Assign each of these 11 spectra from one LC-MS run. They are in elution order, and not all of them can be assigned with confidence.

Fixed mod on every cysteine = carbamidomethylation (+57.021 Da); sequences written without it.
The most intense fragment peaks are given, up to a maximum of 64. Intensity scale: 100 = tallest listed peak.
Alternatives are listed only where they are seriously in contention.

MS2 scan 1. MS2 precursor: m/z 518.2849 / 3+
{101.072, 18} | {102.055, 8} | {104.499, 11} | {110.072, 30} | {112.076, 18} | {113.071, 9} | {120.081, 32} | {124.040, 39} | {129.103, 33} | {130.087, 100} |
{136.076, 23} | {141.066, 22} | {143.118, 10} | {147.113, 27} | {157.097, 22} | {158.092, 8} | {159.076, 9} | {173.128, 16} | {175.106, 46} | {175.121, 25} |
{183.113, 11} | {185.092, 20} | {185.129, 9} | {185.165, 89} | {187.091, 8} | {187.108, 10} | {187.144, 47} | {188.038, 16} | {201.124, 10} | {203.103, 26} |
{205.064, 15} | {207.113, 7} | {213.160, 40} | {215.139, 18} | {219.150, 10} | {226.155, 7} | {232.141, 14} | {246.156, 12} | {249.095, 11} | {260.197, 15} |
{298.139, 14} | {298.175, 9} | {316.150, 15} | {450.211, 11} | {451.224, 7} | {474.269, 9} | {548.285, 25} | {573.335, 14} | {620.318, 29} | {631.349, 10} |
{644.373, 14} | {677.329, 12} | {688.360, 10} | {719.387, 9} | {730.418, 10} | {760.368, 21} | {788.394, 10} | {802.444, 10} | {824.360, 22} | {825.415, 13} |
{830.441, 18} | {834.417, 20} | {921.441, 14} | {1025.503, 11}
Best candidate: TTLVIAEHDNAQLK - 99%
Peak assignments: 101.072 [immonium Q], 102.055 [immonium E], 110.072 [immonium H], 129.103 [y1-H2O+], 130.087 [y1-NH3+], 147.113 [y1+], 175.106 [a2+], 185.092 [b2-H2O+], 203.103 [b2+], 260.197 [y2+], 298.175 [b3-H2O+], 573.335 [y5+], 688.360 [y6+], 825.415 [y7+], 1025.503 [y9+]
Likely interfering peptide: LSDVAVSMGR (2+, m/z 517.77): 201.124 [b2+], 232.141 [y2+], 316.150 [b3+], 450.211 [y4+], 620.318 [y6+], 719.387 [y7+], 834.417 [y8+], 921.441 [y9+]

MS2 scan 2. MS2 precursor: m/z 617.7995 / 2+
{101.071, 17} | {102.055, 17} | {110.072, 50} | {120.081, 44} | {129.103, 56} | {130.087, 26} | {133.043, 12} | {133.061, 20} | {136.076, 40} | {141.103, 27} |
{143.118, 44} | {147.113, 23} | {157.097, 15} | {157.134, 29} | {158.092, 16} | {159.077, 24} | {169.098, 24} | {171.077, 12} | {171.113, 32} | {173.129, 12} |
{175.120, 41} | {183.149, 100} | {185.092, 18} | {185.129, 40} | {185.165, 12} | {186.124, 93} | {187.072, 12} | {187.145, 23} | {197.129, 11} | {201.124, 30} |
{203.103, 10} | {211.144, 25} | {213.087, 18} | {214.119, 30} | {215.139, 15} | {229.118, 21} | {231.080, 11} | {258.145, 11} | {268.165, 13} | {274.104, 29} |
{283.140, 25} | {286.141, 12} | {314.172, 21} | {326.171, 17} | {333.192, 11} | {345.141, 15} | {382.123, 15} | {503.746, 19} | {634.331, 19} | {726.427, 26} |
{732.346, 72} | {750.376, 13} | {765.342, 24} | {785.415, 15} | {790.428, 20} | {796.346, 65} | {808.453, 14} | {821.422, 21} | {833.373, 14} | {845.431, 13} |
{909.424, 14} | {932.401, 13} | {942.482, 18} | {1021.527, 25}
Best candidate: IDPIGTCVGM[+15.9949]R - 90%
Peak assignments: 133.043 [immonium C(cam)], 158.092 [y1-NH3+], 175.120 [y1+], 201.124 [a2+], 229.118 [b2+], 326.171 [b3+], 503.746 [y9++], 732.346 [y7-CH4SO+], 796.346 [y7+], 845.431 [y8-CH4SO+], 909.424 [y8+], 942.482 [y9-CH4SO+]

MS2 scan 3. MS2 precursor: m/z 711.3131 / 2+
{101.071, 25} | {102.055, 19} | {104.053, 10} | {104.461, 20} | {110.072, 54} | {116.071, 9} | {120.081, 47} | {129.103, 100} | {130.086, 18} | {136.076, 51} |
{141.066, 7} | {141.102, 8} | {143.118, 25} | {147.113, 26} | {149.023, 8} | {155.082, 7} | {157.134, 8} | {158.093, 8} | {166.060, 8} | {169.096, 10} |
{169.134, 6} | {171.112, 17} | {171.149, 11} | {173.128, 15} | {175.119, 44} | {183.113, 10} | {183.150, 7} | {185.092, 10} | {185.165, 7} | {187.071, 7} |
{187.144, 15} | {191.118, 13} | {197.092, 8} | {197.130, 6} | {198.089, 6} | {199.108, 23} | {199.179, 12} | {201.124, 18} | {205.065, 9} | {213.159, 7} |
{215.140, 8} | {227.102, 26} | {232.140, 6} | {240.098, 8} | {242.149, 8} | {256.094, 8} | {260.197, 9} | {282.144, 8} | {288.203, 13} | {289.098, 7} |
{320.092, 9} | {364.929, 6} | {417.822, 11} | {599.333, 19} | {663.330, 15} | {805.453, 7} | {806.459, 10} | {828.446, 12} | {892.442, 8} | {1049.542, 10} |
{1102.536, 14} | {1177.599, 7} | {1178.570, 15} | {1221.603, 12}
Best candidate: M[+15.9949]GDPETQPIMMR - 65%; MGDPETQPIM[+15.9949]MR - 15%; MGDPETQPIMM[+15.9949]R - 15%
The site of the modification is ambiguous.
Peak assignments for the leading candidate: 101.071 [immonium Q], 102.055 [immonium E], 104.053 [immonium M], 141.066 [b2-CH4SO+], 158.093 [y1-NH3+], 175.119 [y1+], 205.065 [b2+], 256.094 [b3-CH4SO+], 320.092 [b3+], 1102.536 [y9+]

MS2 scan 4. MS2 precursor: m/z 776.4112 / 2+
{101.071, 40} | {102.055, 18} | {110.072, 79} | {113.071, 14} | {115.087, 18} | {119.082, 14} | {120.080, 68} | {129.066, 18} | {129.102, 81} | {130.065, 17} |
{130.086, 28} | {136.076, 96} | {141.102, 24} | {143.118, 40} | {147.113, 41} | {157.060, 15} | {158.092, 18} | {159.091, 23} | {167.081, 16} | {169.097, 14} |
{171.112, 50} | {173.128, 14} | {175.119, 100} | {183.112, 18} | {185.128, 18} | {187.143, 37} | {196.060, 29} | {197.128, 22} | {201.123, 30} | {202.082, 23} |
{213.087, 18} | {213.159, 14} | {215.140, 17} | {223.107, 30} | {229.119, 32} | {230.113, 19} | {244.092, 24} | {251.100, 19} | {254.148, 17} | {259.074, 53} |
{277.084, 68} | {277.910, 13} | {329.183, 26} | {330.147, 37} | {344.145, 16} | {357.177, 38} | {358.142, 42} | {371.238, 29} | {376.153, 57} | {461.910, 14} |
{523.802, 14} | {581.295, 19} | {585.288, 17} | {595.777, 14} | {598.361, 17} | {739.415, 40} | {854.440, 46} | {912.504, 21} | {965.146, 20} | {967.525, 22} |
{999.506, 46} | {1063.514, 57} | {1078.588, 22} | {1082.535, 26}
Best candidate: LGADIDIDGHTAVVR - 90%
Peak assignments: 110.072 [immonium H], 143.118 [a2+], 158.092 [y1-NH3+], 171.112 [b2+], 175.119 [y1+], 244.092 [int(GAD)], 329.183 [a4+], 344.145 [int(DID)], 357.177 [b4+], 585.288 [b6+], 739.415 [y7+], 854.440 [y8+], 967.525 [y9+]

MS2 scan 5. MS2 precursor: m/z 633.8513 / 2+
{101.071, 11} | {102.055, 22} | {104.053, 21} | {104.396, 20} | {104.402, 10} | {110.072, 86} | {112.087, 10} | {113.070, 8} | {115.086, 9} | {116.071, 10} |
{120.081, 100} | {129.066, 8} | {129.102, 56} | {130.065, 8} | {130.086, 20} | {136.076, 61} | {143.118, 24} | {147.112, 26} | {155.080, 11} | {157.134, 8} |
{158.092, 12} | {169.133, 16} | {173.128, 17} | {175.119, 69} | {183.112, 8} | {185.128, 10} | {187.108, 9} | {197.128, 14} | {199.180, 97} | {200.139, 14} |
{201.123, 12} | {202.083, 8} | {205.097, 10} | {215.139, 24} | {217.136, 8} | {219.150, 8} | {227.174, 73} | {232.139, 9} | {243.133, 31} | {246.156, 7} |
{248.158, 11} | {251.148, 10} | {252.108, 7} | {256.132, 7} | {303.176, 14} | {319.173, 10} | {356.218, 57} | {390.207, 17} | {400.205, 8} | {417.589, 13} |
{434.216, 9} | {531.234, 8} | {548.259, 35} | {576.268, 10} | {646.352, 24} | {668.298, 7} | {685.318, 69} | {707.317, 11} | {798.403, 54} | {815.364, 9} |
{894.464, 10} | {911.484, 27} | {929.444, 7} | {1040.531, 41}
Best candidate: LLEILHNMQR - 99%
Peak assignments: 101.071 [immonium Q], 102.055 [immonium E], 104.053 [immonium M], 110.072 [immonium H], 112.087 [immonium R-NH3], 158.092 [y1-NH3+], 175.119 [y1+], 199.180 [a2+], 215.139 [int(LE-CO)], 227.174 [b2+], 243.133 [int(LE)], 251.148 [int(LH)], 252.108 [int(HN)], 303.176 [y2+], 356.218 [b3+], 434.216 [y3+], 531.234 [y4-NH3+], 548.259 [y4+], 668.298 [y5-NH3+], 685.318 [y5+], 798.403 [y6+], 894.464 [y7-NH3+], 911.484 [y7+], 1040.531 [y8+]

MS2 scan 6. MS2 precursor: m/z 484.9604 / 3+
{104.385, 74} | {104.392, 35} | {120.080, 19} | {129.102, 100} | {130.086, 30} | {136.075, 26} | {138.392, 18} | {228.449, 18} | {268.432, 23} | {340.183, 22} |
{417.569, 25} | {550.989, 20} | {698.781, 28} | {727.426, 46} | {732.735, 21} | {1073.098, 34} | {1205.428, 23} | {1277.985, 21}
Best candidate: EELLIKPELLQK - 60%
Peak assignments: 129.102 [y1-H2O+], 130.086 [y1-NH3+], 727.426 [y6+]

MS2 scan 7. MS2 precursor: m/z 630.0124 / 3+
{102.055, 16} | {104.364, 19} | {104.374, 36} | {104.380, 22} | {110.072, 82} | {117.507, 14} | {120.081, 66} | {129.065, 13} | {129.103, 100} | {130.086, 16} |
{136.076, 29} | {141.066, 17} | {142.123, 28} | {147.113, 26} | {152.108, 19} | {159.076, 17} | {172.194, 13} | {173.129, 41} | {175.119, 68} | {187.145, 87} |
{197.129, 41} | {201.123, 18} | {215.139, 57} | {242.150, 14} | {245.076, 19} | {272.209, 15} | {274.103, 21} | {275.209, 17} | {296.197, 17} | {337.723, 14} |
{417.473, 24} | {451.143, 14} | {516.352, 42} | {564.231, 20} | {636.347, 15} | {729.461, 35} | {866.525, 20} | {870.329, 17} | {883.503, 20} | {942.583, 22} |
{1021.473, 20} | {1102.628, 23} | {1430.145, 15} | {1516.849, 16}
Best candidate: ITVGTDAQCEALIGALKK - 90%
Peak assignments: 102.055 [immonium E], 129.103 [y1-H2O+], 130.086 [y1-NH3+], 147.113 [y1+], 187.145 [a2+], 197.129 [b2-H2O+], 215.139 [b2+], 242.150 [int(IGA)], 274.103 [int(GTD)], 275.209 [y2+], 296.197 [b3-H2O+], 516.352 [y5+], 1102.628 [y10+]

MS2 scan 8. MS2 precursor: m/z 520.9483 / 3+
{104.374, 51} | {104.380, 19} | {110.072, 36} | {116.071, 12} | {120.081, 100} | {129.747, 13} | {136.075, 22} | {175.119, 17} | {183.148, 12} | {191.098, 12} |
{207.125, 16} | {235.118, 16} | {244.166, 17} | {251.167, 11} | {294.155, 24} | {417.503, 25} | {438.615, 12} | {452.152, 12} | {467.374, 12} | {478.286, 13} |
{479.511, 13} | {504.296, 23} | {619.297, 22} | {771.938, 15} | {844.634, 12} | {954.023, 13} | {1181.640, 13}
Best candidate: HGVPIIDGFFPHPK - 90%
Peak assignments: 110.072 [immonium H], 120.081 [immonium F], 244.166 [y2+], 294.155 [b3+], 478.286 [y4+], 504.296 [b5+]

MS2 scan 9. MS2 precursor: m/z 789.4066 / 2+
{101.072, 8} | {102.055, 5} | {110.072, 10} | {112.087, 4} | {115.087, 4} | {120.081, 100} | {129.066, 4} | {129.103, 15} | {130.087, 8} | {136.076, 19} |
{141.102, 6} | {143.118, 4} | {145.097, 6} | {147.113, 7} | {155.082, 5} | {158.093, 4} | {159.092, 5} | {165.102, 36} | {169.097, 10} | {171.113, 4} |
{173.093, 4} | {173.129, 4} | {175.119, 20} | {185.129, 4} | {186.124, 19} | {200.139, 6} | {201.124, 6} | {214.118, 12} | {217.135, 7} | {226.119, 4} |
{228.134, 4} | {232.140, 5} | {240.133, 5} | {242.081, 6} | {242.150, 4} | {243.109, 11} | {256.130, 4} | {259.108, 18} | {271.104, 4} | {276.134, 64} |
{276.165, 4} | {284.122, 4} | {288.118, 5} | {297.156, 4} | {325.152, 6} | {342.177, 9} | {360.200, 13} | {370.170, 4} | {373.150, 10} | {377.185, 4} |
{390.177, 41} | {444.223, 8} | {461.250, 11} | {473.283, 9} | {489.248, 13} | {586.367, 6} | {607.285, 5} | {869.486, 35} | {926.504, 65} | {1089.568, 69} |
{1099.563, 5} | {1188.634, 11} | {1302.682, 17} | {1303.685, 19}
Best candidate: FQNVYGPGEILGAGR - 99%
Peak assignments: 101.072 [immonium Q], 102.055 [immonium E], 112.087 [immonium R-NH3], 120.081 [immonium F], 129.066 [int(GA)], 136.076 [immonium Y], 143.118 [int(LG-CO)], 155.082 [int(GP)], 158.093 [y1-NH3+], 171.113 [int(LG)], 175.119 [y1+], 186.124 [int(NV-CO)], 214.118 [int(NV)], 232.140 [y2+], 242.150 [int(LGA)], 243.109 [int(QN)], 259.108 [b2-NH3+], 276.134 [b2+], 284.122 [int(PGE)], 342.177 [int(QNV)], 360.200 [y4+], 373.150 [b3-NH3+], 377.185 [int(NVY)], 390.177 [b3+], 461.250 [a4+], 473.283 [y5+], 489.248 [b4+], 586.367 [y6+], 869.486 [y9+], 926.504 [y10+], 1089.568 [y11+], 1188.634 [y12+], 1302.682 [y13+], 1303.685 [y13+ M+1]

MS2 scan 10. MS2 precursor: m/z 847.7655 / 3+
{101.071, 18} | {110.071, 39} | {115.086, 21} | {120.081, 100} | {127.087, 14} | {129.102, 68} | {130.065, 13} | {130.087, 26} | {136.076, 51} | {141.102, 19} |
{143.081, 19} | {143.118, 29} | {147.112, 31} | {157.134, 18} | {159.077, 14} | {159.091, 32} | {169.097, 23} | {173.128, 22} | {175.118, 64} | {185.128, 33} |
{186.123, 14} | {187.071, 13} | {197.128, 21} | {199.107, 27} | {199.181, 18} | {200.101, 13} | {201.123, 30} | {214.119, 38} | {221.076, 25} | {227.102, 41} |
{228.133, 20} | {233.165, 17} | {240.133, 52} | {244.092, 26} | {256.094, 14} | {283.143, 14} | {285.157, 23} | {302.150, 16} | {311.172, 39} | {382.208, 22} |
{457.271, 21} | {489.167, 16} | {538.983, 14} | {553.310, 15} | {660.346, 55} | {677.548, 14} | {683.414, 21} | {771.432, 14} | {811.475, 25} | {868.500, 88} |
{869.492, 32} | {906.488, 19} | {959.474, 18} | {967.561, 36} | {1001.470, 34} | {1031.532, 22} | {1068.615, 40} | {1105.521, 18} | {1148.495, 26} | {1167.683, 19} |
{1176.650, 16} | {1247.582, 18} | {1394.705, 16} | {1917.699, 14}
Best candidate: FRDGAIPEDM[+15.9949]PEVTVGGAPQGILR - 90%
Peak assignments: 101.071 [immonium Q], 120.081 [immonium F], 175.118 [y1+], 214.119 [int(VGG)], 244.092 [int(DGA)], 285.157 [int(VGGA)], 489.167 [int(PEDM[+15.9949])], 660.346 [b6+], 683.414 [y6+], 811.475 [y8+], 868.500 [y9+], 967.561 [y10+], 1001.470 [b9+], 1068.615 [y11+], 1148.495 [b10+], 1167.683 [y12+]

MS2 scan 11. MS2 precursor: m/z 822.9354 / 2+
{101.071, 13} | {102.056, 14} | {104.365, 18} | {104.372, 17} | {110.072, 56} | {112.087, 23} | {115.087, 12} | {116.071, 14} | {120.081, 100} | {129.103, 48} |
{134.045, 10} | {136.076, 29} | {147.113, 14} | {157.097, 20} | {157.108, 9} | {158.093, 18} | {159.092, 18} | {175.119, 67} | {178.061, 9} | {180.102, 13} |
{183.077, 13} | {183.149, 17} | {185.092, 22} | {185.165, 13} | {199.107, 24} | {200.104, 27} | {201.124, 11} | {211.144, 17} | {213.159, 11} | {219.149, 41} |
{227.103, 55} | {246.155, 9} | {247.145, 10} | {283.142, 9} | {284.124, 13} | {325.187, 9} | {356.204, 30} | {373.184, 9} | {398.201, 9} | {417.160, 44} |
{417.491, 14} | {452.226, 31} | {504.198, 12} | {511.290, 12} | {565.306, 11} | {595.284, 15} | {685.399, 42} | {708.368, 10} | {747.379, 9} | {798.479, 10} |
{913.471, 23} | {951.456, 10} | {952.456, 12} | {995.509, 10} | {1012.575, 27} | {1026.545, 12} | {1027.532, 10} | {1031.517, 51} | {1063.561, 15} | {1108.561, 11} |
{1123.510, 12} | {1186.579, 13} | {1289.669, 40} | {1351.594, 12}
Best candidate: AQRPELWNLFNTR - 90%
Peak assignments: 101.071 [immonium Q], 102.056 [immonium E], 112.087 [immonium R-NH3], 120.081 [immonium F], 157.108 [y1-H2O+], 158.093 [y1-NH3+], 159.092 [immonium W], 175.119 [y1+], 183.077 [b2-NH3+], 200.104 [b2+], 356.204 [b3+], 373.184 [y3-NH3+], 747.379 [y6-NH3+], 995.509 [b8+], 1063.561 [y8+], 1289.669 [y10+]

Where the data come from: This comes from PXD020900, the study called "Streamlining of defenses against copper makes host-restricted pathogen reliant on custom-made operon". Sample from Bordetella bronchiseptica. Recorded for this sample: material: cells; medium: Stainer-Scholte medium. The digestion used trypsin. The peptides were measured on Q Exactive.